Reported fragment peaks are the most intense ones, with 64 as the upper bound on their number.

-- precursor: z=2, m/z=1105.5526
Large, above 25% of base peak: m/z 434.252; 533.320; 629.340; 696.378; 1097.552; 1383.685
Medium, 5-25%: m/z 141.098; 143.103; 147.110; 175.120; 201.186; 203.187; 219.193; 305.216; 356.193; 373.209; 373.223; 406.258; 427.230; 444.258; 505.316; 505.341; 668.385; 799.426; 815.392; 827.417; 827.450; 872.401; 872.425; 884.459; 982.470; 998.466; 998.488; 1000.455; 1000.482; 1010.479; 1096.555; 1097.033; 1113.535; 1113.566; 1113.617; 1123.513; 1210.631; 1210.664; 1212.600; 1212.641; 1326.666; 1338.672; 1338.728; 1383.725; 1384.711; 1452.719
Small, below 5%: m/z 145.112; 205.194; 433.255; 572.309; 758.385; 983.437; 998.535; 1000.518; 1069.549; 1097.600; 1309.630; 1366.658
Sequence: (+304.21)-EVYMGNVIQGGEGQAPTR (99%)
Modifications: an iTRAQ 8-plex tag on the N-terminus
Error: -8.9 ppm
Bonds covered: 16 of 17
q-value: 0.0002
Source protein: Acetyl-CoA acetyltransferase, mitochondrial (Acat1, Q8QZT1)
Protein positions: 85-102
Precursor neutral mass: 2209.091 Da
Labelled peaks:
* 175.120 = y1
* 356.193 = y3-NH3
* 373.223 = y3
* 406.258 = a1
* 427.230 = y4-NH3
* 434.252 = b1
* 444.258 = y4
* 533.320 = b2
* 572.309 = y5
* 629.340 = y6
* 668.385 = a3
* 696.378 = b3
* 758.385 = y7
* 799.426 = a4
* 815.392 = y8
* 827.417 = b4
* 872.425 = y9
* 884.459 = b5
* 982.470 = y10-H2O
* 983.437 = y10-NH3
* 998.488 = b6
* 1000.482 = y10
* 1096.555 = precursor-H2O++
* 1097.033 = precursor-NH3++
* 1097.552 = b7
* 1113.566 = y11
* 1210.631 = b8
* 1212.641 = y12
* 1309.630 = y13-NH3
* 1326.666 = y13
* 1338.728 = b9
* 1366.658 = y14-NH3
* 1383.685 = y14
* 1452.719 = b11

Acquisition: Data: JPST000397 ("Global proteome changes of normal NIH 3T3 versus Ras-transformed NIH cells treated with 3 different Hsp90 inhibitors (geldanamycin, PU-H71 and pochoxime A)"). Organism(s): Mus musculus. Experimental condition: material: cultured fibroblast cells; time: 24 h treatment; medium: DMEM with 10% fetal bovine serum; mixed in run: normal NIH-3T3 and Ras-transformed NIH-3T3 cells treated with vehicle (DMSO), geldanamycin, PU-H71 or pochoxime A. Digestion protease: trypsin. Spectrometer: TripleTOF 5600.